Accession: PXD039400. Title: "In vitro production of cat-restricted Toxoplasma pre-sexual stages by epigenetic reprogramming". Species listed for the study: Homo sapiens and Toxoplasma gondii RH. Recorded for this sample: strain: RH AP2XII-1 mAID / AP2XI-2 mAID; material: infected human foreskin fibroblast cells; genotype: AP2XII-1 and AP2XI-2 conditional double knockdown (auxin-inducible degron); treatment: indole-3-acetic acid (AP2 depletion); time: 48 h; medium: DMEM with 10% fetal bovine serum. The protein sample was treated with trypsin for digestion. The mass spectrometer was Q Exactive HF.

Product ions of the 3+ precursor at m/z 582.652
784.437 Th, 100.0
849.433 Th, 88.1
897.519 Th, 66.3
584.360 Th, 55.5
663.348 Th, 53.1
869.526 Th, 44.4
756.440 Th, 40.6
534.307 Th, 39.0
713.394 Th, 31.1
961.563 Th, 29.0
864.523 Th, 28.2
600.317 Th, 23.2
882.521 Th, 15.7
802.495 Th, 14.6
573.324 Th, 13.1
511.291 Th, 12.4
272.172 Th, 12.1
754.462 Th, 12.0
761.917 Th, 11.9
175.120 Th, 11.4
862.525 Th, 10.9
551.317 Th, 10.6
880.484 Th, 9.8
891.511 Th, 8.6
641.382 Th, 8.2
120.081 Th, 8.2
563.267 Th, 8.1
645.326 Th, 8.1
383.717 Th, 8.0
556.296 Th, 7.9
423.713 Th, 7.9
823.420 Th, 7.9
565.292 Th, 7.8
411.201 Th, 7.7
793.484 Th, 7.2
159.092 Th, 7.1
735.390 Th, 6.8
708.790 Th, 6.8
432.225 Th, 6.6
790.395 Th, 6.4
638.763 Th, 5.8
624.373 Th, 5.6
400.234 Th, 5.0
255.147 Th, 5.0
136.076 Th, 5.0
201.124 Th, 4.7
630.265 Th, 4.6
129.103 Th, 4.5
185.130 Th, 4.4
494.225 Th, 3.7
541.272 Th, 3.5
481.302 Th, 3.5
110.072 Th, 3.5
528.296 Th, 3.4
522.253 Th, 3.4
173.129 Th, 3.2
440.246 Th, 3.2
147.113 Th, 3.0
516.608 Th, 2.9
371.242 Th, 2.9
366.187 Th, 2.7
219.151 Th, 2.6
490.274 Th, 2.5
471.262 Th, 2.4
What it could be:
1) RVQSELAIWEYVPR [confident]
Modifications: none | Chemical formula: C80H124N22O22 | Share of listed intensity explained: 58% | Bond coverage: 10 of 13 | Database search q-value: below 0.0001 | Stretches of unproven order: R1-S4
Interpreted peaks: {"Y immonium": 136.08, "W immonium": 159.09, "y1": 175.12, "int(LA)": 185.13, "y2-NH3": 255.15, "y2": 272.17, "y3": 371.24, "b7-H2O++": 383.72, "b4": 471.26, "y4": 534.31, "b5": 600.32, "y5": 663.35, "b6": 713.39, "a7": 756.44, "b7": 784.44, "y6": 849.43, "a8": 869.53, "b8-NH3": 880.48, "b8": 897.52}